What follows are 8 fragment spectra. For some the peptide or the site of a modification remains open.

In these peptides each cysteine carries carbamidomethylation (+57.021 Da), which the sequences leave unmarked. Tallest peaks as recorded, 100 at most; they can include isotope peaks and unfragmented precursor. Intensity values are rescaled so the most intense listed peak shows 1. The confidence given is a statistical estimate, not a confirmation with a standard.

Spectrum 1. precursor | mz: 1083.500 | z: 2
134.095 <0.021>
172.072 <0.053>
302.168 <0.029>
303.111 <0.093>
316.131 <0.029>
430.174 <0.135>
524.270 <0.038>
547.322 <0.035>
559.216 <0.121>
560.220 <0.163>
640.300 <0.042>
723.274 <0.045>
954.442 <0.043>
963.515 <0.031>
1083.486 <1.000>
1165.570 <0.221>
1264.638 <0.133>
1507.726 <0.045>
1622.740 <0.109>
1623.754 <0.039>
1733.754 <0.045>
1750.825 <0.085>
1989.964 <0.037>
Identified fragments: 547.322 is y_5 | 963.515 is y_9 | 1165.570 is y_11 +SD | 1264.638 is y_12 +V | 1507.726 is y_14 +NE | 1622.740 is y_15 +D | 1750.825 is y_16 +Q | 172.072 is b_2 +GN | 303.111 is b_3 +M | 1733.754 is y_16-NH3 | 1623.754 is y_15 iso1
Candidates:
1) GNMIQDNEVSDTSDIITSAR (0.90)
Modifications: none | Taxon: Trichoplusia ni | Precursor neutral mass: 2164.985 Da

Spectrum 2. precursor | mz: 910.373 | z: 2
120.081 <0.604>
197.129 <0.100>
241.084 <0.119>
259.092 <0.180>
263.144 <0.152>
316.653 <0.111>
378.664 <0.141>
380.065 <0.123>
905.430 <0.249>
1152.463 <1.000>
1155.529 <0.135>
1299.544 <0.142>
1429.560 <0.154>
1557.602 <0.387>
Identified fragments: 263.144 is y_2 +IM | 1152.463 is b_10 | 1299.544 is b_11 +F | 1557.602 is b_13 +EE | 241.084 is internal EE-H2O | 259.092 is internal EE | 120.081 is imm. F
Candidates:
1) KEVDDFDGMDFEEIM (0.60)
Precursor neutral mass: 1818.731 Da

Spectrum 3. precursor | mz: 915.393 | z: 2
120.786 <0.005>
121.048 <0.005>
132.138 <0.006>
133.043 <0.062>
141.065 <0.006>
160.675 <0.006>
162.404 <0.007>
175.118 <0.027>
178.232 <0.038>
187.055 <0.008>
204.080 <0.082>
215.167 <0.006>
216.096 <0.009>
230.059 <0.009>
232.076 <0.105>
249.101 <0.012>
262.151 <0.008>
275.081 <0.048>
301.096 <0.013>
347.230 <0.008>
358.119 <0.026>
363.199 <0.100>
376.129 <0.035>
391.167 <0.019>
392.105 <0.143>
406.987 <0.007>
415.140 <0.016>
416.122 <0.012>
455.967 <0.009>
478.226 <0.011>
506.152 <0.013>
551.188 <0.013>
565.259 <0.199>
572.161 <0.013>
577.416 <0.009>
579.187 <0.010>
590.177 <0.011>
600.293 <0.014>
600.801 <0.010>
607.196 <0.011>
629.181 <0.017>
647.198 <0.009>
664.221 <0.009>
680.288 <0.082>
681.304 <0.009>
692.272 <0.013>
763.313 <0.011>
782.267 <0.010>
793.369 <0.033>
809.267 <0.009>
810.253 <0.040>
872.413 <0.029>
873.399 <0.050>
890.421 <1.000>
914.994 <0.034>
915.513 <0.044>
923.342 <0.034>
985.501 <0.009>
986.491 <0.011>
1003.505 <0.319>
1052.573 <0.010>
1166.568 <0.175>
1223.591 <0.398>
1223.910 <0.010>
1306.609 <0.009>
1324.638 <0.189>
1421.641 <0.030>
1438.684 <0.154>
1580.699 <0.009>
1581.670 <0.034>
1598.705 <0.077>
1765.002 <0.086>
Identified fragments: 175.118 is y_1 +R | 262.151 is y_2 +S | 363.199 is y_3 +T | 478.226 is y_4 +D | 565.259 is y_5 +S | 680.288 is y_6 +D | 793.369 is y_7 +I | 890.421 is y_8 +P | 1003.505 is y_9 +L | 1166.568 is y_10 +Y | 1223.591 is y_11 +G | 1324.638 is y_12 +T | 1438.684 is y_13 +N | 1598.705 is y_14 +C | 232.076 is b_2 +CA | 392.105 is b_3 +C | 506.152 is b_4 +N | 607.196 is b_5 +T | 664.221 is b_6 +G | 872.413 is y_8-H2O | 873.399 is y_8-NH3 | 985.501 is y_9-H2O | 1580.699 is y_14-H2O | 647.198 is b_6-NH3 | 809.267 is b_7-H2O | 810.253 is b_7-NH3 | 923.342 is b_8-NH3 | 133.043 is a_1 | 204.080 is a_2 | 216.096 is internal NT | 275.081 is internal CN | 358.119 is internal CNT-H2O | 376.129 is internal CNT
Candidates:
1) CACNTGYLPIDSDTSR (0.99)
Modifications: only the fixed ones | Taxon: Trichoplusia ni | Precursor neutral mass: 1828.771 Da

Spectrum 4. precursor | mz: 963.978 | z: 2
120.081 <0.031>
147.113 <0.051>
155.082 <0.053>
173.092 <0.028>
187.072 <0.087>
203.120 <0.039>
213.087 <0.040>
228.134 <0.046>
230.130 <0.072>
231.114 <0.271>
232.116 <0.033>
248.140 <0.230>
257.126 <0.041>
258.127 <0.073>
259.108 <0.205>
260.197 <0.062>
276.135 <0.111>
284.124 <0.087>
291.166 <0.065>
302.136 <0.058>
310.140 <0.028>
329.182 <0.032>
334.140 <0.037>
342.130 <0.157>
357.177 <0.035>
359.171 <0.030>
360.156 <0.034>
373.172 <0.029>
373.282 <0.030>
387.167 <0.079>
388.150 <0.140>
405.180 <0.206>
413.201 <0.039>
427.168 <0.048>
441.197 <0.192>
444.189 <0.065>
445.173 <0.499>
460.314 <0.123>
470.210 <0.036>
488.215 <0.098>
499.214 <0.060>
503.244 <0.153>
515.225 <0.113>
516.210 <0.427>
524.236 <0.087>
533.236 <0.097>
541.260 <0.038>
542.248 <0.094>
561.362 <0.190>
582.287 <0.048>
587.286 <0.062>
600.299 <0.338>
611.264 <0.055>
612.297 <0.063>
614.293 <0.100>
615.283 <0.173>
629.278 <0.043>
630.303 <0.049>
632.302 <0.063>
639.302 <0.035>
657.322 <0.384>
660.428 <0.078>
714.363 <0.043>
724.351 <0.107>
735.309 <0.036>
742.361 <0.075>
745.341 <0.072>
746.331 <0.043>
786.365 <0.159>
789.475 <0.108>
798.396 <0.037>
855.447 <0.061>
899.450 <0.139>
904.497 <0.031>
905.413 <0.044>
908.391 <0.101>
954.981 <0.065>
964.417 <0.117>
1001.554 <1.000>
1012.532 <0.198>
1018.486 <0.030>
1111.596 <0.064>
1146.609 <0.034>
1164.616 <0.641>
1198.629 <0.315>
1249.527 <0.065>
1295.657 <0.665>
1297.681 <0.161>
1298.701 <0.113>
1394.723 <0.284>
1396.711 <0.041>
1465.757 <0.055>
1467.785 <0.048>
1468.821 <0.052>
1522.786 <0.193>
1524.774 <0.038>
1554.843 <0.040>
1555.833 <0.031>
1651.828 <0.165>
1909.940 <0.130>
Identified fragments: 147.113 is y_1 +K | 260.197 is y_2 +L | 373.282 is y_3 +L | 460.314 is y_4 +S | 561.362 is y_5 +T | 660.428 is y_6 +V | 789.475 is y_7 +E | 904.497 is y_8 +D | 1001.554 is y_9 +P | 1164.616 is y_10 +Y | 1295.657 is y_11 +M | 1394.723 is y_12 +V | 1465.757 is y_13 +A | 1522.786 is y_14 +G | 1651.828 is y_15 +E | 276.135 is b_2 +QF | 405.180 is b_3 +E | 533.236 is b_5 +GA | 632.302 is b_6 +V | 1146.609 is y_10-H2O | 258.127 is b_2-H2O | 259.108 is b_2-NH3 | 387.167 is b_3-H2O | 388.150 is b_3-NH3 | 444.189 is b_4-H2O | 445.173 is b_4-NH3 | 515.225 is b_5-H2O | 516.210 is b_5-NH3 | 614.293 is b_6-H2O | 615.283 is b_6-NH3 | 745.341 is b_7-H2O | 908.391 is b_8-H2O | 1249.527 is b_11-H2O | 248.140 is a_2 | 954.981 is parent-H2O++ | 187.072 is internal EG | 213.087 is internal PD | 228.134 is internal GAV | 334.140 is internal FEG | 342.130 is internal PDE | 357.177 is internal EGAV | 441.197 is internal PDEV | 542.248 is internal PDEVT | 629.278 is internal PDEVTS | 120.081 is imm. F
Candidates:
1) QFEGAVMYPDEVTSLLK (0.99)
Modifications: none | Taxon: Trichoplusia ni | Precursor neutral mass: 1925.941 Da

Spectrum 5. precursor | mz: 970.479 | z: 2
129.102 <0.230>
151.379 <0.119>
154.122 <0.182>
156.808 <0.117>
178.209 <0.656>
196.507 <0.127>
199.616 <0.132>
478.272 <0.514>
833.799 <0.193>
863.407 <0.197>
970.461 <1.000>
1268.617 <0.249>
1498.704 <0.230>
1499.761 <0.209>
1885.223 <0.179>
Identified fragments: 478.272 is y_4 | 1268.617 is y_12 | 1498.704 is y_14 +TE | 129.102 is y_1-H2O
Candidates:
1) SKPETETTTVSTEAPSFK (0.60)
Precursor neutral mass: 1938.943 Da

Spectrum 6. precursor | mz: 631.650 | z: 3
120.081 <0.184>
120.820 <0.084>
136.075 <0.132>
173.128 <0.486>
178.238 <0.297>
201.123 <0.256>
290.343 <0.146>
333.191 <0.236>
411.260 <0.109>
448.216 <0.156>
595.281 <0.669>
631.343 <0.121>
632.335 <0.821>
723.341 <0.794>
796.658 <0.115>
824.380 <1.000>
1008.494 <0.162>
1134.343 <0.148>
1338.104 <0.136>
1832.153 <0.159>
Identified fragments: 333.191 is y_3 +SAR | 448.216 is y_4 +D | 595.281 is y_5 +F | 723.341 is y_6 +Q | 824.380 is y_7 +T | 1008.494 is y_9 +AL | 201.123 is b_2 +SL | 173.128 is a_2 | 120.081 is imm. F
Candidates:
1) SLNDEAVGVALTQFDSAR (0.90)
Modifications: none | Taxon: Trichoplusia ni | Precursor neutral mass: 1891.928 Da

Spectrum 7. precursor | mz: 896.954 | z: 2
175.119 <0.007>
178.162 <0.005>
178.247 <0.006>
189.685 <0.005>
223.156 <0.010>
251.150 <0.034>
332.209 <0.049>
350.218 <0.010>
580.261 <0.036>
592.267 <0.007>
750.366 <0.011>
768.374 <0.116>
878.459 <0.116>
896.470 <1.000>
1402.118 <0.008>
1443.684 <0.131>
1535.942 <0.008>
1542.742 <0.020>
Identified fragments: 175.119 is y_1 +R | 1443.684 is y_13 | 1542.742 is y_14 +V | 251.150 is b_2 +HL | 350.218 is b_3 +V | 332.209 is b_3-H2O | 223.156 is a_2
Candidates:
1) HLVPASVSLVENPCDR (0.60)
Precursor neutral mass: 1791.893 Da

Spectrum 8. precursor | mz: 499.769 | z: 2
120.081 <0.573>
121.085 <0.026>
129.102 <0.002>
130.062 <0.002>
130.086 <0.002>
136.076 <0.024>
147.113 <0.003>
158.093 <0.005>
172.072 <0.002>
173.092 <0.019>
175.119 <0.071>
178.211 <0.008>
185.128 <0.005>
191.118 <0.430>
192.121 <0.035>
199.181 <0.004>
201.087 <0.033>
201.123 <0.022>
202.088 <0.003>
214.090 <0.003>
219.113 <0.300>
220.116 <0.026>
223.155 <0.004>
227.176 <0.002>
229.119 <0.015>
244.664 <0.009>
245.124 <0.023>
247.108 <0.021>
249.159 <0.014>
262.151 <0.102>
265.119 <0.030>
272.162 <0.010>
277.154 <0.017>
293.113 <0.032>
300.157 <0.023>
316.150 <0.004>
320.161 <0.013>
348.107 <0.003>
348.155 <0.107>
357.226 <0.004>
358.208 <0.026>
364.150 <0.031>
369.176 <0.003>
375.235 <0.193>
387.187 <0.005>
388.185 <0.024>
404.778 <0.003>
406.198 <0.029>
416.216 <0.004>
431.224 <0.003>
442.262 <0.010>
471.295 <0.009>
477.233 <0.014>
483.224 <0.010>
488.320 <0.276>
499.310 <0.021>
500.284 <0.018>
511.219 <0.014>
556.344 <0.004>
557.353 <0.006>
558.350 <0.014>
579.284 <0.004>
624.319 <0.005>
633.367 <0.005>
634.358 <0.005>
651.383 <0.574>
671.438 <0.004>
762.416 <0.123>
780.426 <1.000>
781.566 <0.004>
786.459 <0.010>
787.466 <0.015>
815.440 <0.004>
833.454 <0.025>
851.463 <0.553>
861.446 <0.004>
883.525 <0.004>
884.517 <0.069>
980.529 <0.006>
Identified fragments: 175.119 is y_1 +R | 262.151 is y_2 +S | 375.235 is y_3 +L | 488.320 is y_4 +L | 244.664 is y_4++ | 651.383 is y_5 +Y | 780.426 is y_6 +E | 851.463 is y_7 +A | 219.113 is b_2 +FA | 348.155 is b_3 +E | 511.219 is b_4 +Y | 158.093 is y_1-NH3 | 245.124 is y_2-NH3 | 357.226 is y_3-H2O | 358.208 is y_3-NH3 | 471.295 is y_4-NH3 | 633.367 is y_5-H2O | 634.358 is y_5-NH3 | 762.416 is y_6-H2O | 833.454 is y_7-H2O | 191.118 is a_2 | 320.161 is a_3 | 483.224 is a_4 | 173.092 is internal AE-CO | 199.181 is internal LL-CO | 201.087 is internal AE | 201.123 is internal LS | 227.176 is internal LL | 249.159 is internal YL-CO | 265.119 is internal EY-CO | 277.154 is internal YL | 293.113 is internal EY | 364.150 is internal AEY | 388.185 is internal EYL-H2O | 406.198 is internal EYL | 477.233 is internal AEYL | 120.081 is imm. F | 136.076 is imm. Y | 121.085 is imm. F iso1 | 192.121 is a_2 iso1 | 220.116 is b_2 iso1
Candidates:
1) FAEYLLSR (0.99)
Modifications: none | Taxon: Trichoplusia ni | Precursor neutral mass: 997.523 Da

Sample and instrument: Species in the dataset: Spodoptera frugiperda and Trichoplusia ni. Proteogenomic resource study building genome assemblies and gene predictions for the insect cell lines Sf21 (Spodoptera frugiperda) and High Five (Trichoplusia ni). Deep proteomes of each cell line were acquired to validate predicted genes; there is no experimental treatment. Protease used: trypsin. Multiply charged fragments may be listed at their singly charged m/z, since the data were charge-deconvoluted.